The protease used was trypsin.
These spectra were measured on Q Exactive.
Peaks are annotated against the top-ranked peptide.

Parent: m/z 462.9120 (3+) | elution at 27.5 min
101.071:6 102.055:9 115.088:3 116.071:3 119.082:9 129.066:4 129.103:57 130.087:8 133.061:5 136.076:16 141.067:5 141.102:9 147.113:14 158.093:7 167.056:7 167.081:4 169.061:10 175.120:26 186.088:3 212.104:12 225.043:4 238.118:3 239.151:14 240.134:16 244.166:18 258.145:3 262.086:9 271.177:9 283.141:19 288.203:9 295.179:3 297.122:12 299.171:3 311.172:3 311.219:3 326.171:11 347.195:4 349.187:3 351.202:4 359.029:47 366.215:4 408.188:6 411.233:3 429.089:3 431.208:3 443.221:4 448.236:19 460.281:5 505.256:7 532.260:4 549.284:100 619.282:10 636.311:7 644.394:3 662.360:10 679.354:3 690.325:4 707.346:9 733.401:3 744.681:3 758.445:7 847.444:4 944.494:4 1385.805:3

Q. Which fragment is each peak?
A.
549.284: y4
175.120: y1
448.236: y3
283.141: int(PNA)
297.122: b3-H2O
662.360: y5
169.061: b2-H2O
707.346: b7-H2O
288.203: y2
271.177: y2-NH3
102.055: a1
636.311: b6-H2O
158.093: y1-NH3
101.071: imm(Q)
847.444: y7
532.260: y4-NH3
443.221: b4
944.494: y8
733.401: y6
299.171: int(NAI)
431.208: y3-NH3
411.233: int(GQKP)

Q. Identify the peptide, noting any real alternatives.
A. EGQKPNAITC(+57.02)LR
How sure: 99%